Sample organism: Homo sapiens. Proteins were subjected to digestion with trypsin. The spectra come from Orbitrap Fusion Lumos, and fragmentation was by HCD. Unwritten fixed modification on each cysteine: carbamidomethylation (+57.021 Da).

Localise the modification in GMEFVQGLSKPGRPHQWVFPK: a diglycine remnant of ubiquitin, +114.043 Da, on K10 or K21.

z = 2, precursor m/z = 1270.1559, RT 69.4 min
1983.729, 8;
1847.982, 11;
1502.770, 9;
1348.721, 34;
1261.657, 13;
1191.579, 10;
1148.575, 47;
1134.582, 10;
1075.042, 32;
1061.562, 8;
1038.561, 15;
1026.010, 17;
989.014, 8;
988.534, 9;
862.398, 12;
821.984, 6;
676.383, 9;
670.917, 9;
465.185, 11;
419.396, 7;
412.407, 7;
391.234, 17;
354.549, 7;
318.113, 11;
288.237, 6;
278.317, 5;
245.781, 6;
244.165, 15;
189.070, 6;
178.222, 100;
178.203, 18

The site is K10, that is, GMEFVQGLSK[GG]PGRPHQWVFPK. Ion evidence (b(18)^2 at 1075.042, b(19)^2 at 1148.575 and y(11) at 1348.721) fits K10, not K21.

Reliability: confident, 99%
Ion assignments: b(2) = 189.070; y(2) = 244.165; b(3) = 318.113; y(3) = 391.234; b(4) = 465.185; y(5) = 676.383; b(8) = 862.398; y(16)^2 = 988.534; y(8) = 1038.561; b(18)^2 = 1075.042; b(19)^2 = 1148.575; b(10) = 1191.579; parent-17^2 = 1261.657; y(11) = 1348.721; y(15) = 1847.982